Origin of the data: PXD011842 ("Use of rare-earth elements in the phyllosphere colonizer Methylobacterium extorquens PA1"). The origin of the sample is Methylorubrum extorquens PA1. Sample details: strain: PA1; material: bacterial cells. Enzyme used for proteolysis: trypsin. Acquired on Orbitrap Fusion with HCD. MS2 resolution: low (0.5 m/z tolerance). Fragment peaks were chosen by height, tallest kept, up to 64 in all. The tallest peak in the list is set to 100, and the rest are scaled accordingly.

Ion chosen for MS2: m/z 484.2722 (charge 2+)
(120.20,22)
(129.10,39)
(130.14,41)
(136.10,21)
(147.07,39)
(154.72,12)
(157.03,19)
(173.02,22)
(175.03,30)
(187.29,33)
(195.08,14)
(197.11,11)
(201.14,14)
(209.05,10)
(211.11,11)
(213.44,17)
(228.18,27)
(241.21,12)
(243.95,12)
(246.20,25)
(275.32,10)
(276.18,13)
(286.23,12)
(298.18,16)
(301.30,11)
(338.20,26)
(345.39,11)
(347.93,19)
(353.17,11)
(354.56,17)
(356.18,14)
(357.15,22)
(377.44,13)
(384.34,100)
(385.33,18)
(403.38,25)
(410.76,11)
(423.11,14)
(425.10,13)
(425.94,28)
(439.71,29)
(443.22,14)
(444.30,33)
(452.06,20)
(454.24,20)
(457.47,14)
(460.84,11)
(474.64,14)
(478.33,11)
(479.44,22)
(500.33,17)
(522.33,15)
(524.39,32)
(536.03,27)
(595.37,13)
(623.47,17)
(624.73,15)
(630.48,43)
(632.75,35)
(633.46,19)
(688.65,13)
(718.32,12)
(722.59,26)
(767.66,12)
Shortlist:
- AEHWVVVK	99%
Formula: C46H70N12O11; Calculated mass: 966.5287 Da; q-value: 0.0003; Observed mass: 966.530 Da
Peaks accounted for:
(120.20,22) "?"
(129.10,39) "y1-H2O"
(130.14,41) "?"
(136.10,21) "?"
(147.07,39) "y1"
(154.72,12) "?"
(157.03,19) "?"
(173.02,22) "a2"
(175.03,30) "?"
(187.29,33) "?"
(195.08,14) "?"
(197.11,11) "?"
(201.14,14) "b2"
(209.05,10) "?"
(211.11,11) "?"
(213.44,17) "?"
(228.18,27) "y2-H2O"
(241.21,12) "?"
(243.95,12) "?"
(246.20,25) "y2"
(275.32,10) "?"
(276.18,13) "?"
(286.23,12) "?"
(298.18,16) "?"
(301.30,11) "?"
(338.20,26) "b3"
(345.39,11) "y3"
(347.93,19) "?"
(353.17,11) "?"
(354.56,17) "?"
(356.18,14) "?"
(357.15,22) "?"
(377.44,13) "?"
(384.34,100) "y6^2"
(385.33,18) "?"
(403.38,25) "?"
(410.76,11) "?"
(423.11,14) "?"
(425.10,13) "?"
(425.94,28) "?"
(439.71,29) "?"
(443.22,14) "?"
(444.30,33) "y4"
(452.06,20) "?"
(454.24,20) "?"
(457.47,14) "?"
(460.84,11) "?"
(474.64,14) "?"
(478.33,11) "?"
(479.44,22) "?"
(500.33,17) "?"
(522.33,15) "?"
(524.39,32) "b4"
(536.03,27) "?"
(595.37,13) "?"
(623.47,17) "b5"
(624.73,15) "?"
(630.48,43) "y5"
(632.75,35) "?"
(633.46,19) "?"
(688.65,13) "?"
(718.32,12) "?"
(722.59,26) "?"
(767.66,12) "y6"